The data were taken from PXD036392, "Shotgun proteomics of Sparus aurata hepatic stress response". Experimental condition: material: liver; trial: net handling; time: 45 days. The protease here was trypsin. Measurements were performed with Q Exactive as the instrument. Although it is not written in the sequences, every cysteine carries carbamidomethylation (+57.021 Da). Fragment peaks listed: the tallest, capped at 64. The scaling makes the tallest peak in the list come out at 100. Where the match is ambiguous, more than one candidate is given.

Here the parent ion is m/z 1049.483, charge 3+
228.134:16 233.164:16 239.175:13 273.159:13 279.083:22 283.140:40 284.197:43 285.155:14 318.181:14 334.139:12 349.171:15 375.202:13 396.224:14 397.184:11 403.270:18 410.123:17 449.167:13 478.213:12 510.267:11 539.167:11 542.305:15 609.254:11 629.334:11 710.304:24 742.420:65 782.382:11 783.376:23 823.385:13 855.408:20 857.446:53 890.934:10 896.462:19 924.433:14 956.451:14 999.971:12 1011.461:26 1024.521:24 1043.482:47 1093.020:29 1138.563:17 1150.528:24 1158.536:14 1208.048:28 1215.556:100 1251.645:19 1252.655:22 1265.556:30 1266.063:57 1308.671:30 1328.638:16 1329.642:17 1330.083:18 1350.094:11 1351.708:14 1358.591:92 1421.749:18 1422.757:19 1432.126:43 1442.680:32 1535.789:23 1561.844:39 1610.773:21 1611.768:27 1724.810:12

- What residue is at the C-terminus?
  Residue: arginine (R).

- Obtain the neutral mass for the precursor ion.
  Neutral mass = 3 × (m/z − 1.00728) = 3145.427 Da.

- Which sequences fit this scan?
  1) IGIFGEDDDVSSMAFTGREFDDLSPAAQR: 99%

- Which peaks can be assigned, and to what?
  y5 542.305
y6 629.334
y7 742.420
y8 857.446
y15^2+ 855.408
y16^2+ 890.934
y17^2+ 956.451
y18^2+ 999.971
y19^2+ 1043.482
y20^2+ 1093.020
y21^2+ 1150.528
y22^2+ 1208.048
y23^2+ 1265.556
y24^2+ 1330.083
y25^2+ 1358.591
y26^2+ 1432.126
b3 284.197
internal GIF 318.181
internal FGE 334.139
internal GIFG 375.202
internal FGED 449.167
y23^2+ M+1 1266.063
Probable second peptide in the scan: FQEHLQLQNLGINPANIGFSTLTMESDK, charge 3, m/z 1049.19; its peaks: y3 349.171, y4 478.213, y5 609.254, y6 710.304, b6 783.376, y7 823.385, b7 896.462, y8 924.433, y9 1011.461, b8 1024.521, b9 1138.563, y10 1158.536, y11 1215.556, b10 1251.645, b11 1308.671, y12 1328.638, b12 1421.749, y13 1442.680, b13 1535.789, y15 1610.773, y16 1724.810